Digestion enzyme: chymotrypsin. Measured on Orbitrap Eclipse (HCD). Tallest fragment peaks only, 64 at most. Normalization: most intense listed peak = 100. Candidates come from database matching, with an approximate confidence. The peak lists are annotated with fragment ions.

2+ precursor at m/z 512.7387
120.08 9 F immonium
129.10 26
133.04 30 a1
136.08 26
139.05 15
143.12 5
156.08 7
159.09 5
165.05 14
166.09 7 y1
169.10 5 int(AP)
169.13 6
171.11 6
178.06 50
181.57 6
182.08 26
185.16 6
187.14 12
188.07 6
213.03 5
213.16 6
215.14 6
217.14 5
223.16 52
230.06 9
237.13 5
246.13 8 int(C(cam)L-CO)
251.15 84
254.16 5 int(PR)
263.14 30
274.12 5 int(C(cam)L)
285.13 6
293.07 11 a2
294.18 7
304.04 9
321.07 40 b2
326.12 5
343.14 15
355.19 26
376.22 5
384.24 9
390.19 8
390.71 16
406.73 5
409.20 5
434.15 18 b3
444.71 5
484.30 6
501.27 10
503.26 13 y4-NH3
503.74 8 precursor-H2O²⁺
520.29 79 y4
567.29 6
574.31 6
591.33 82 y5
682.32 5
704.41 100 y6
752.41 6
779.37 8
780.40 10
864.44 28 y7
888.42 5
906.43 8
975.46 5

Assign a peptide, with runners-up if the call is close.
C(cam)C(cam)LAPRTF 0.99

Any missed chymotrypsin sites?
The sequence shows 1: after L3.